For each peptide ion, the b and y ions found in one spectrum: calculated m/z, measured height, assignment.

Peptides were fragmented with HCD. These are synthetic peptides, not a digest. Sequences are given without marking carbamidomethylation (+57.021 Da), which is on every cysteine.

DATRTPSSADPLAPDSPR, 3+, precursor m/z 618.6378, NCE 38
mz 175.119; rel 10; ann y1 / mz 187.071; rel 8; ann b2 / mz 272.172; rel 8; ann y2 / mz 286.145; rel 18; ann y5^2
mz 288.119; rel 1; ann b3 / mz 321.664; rel 1; ann y6^2 / mz 359.204; rel 65; ann y3 / mz 408.696; rel 2; ann b8^2
mz 426.732; rel 4; ann y8^2 / mz 444.215; rel 10; ann b9^2 / mz 444.220; rel 10; ann b4 / mz 474.231; rel 14; ann y4
mz 501.728; rel 3; ann b10^2 / mz 545.268; rel 10; ann b5 / mz 550.254; rel 3; ann b11^2 / mz 563.280; rel 1; ann y11^2
mz 571.283; rel 100; ann y5 / mz 642.315; rel 63; ann b13^2 / mz 642.321; rel 63; ann y6 / mz 729.353; rel 8; ann b7
mz 755.405; rel 22; ann y7 / mz 816.385; rel 22; ann b8 / mz 834.421; rel 1; ann y16^2 / mz 852.457; rel 37; ann y8
mz 887.422; rel 20; ann b9 / mz 967.484; rel 2; ann y9 / mz 1002.449; rel 97; ann b10 / mz 1212.585; rel 1; ann y12

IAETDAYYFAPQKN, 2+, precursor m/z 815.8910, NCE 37
mz 133.061; rel 2; ann y1 / mz 185.128; rel 59; ann b2 / mz 261.156; rel 65; ann y2 / mz 314.171; rel 10; ann b3
mz 389.214; rel 8; ann y3 / mz 415.219; rel 2; ann b4 / mz 486.267; rel 100; ann y4 / mz 530.246; rel 2; ann b5
mz 557.304; rel 26; ann y5 / mz 601.283; rel 2; ann b6 / mz 704.373; rel 7; ann y6 / mz 764.346; rel 1; ann b7
mz 867.436; rel 6; ann y7 / mz 927.409; rel 1; ann b8 / mz 1030.499; rel 4; ann y8 / mz 1101.536; rel 2; ann y9
mz 1216.563; rel 2; ann y10 / mz 1317.611; rel 2; ann y11 / mz 1446.654; rel 1; ann y12 / mz 1517.691; rel 1; ann y13

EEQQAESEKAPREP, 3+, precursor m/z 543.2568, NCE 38
mz 116.071; rel 7; ann y1 / mz 245.113; rel 1; ann y2 / mz 249.637; rel 4; ann y4^2 / mz 259.092; rel 6; ann b2
mz 285.156; rel 1; ann y5^2 / mz 349.203; rel 13; ann y6^2 / mz 387.151; rel 1; ann b3 / mz 401.214; rel 7; ann y3
mz 413.725; rel 2; ann y7^2 / mz 457.241; rel 30; ann y8^2 / mz 498.267; rel 100; ann y4 / mz 515.210; rel 1; ann b4
mz 521.762; rel 17; ann y9^2 / mz 557.280; rel 45; ann y10^2 / mz 569.304; rel 68; ann y5 / mz 621.310; rel 9; ann y11^2
mz 685.339; rel 2; ann y12^2 / mz 697.399; rel 27; ann y6 / mz 749.860; rel 1; ann y13^2 / mz 826.442; rel 9; ann y7
mz 913.474; rel 17; ann y8 / mz 1042.516; rel 7; ann y9 / mz 1113.553; rel 7; ann y10 / mz 1241.612; rel 1; ann y11